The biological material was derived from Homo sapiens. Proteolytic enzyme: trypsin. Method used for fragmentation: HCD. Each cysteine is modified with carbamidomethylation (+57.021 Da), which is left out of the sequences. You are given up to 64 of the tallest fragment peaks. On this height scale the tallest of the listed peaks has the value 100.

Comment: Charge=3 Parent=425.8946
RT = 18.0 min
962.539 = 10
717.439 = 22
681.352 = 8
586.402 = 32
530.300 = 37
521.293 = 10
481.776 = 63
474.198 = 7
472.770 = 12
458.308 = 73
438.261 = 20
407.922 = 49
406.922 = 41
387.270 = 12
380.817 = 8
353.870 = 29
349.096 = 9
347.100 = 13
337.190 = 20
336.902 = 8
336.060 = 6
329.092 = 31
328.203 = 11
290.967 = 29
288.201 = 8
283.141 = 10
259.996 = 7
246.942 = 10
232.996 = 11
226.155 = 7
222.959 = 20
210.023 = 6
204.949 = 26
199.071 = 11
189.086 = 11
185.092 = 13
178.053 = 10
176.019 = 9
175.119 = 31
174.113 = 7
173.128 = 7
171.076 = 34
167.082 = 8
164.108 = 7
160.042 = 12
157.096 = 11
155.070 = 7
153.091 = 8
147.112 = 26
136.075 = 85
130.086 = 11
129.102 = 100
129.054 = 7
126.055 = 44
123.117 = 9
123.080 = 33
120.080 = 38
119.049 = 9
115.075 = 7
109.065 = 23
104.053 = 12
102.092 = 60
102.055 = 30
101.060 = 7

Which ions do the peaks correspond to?
ion	m/z
a1	102.055
immonium M	104.053
y1	175.119
a2	189.086
b2-H2O	199.071
y2	288.201
y10³⁺	353.870
y3	387.270
y8²⁺	438.261
y4	458.308
y9-H2O²⁺	472.770
internal PSGTM	474.198
y9²⁺	481.776
y10-H2O²⁺	521.293
y10²⁺	530.300
y5	586.402
y6	717.439
y9	962.539

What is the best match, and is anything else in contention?
ESPSGTMKAVLR
Confidence: firm, 99%